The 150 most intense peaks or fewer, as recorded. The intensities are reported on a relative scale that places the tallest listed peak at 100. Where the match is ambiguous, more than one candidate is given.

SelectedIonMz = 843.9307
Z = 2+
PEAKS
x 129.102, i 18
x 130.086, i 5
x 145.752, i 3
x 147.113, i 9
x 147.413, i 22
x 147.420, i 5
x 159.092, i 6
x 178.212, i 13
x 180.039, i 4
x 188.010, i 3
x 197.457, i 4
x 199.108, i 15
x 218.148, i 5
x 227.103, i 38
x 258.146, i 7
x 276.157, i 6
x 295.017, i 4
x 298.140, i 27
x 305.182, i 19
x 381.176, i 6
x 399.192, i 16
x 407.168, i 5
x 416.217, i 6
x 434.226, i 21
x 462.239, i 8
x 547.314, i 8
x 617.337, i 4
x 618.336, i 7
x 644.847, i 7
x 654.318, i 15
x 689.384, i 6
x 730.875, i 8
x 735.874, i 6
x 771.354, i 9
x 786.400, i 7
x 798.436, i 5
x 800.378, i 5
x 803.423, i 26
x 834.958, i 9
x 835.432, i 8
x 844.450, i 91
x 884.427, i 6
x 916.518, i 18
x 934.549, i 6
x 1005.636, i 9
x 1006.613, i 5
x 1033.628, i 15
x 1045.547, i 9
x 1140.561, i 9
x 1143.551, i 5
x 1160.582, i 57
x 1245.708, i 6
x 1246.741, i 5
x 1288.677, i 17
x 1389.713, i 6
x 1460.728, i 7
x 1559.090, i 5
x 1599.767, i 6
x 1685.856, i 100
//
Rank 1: PEATKDELNAALESAK
Confidence: almost certain, 99%
Next best: none found
PTMs: none
Matched intensity: 50%
Stretches of unproven order: P1-E2
Peak identities: {"147.113": "y1", "218.148": "y2", "305.182": "y3", "434.226": "y4", "547.314": "y5", "618.336": "y6", "689.384": "y7", "803.423": "y8", "916.518": "y9", "1045.547": "y10", "1160.582": "y11", "1288.677": "y12", "644.847": "y12++", "1389.713": "y13", "730.875": "y14++", "227.103": "b2", "298.140": "b3", "399.192": "b4", "771.354": "b7", "884.427": "b8", "1140.561": "b11", "129.102": "y1-H2O", "130.086": "y1-NH3", "416.217": "y4-H2O", "786.400": "y8-NH3", "1143.551": "y11-NH3", "381.176": "b4-H2O", "199.108": "a2", "835.432": "precursor-NH3++"}

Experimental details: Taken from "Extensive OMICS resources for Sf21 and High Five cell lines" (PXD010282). Species in the dataset: Spodoptera frugiperda and Trichoplusia ni. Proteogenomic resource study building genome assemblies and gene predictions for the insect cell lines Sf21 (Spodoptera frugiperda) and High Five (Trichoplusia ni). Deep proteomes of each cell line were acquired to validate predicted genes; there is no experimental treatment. Proteolytic enzyme: trypsin. These are deconvoluted peaks, so an ion of higher charge, the precursor included, can appear at its 1+ m/z.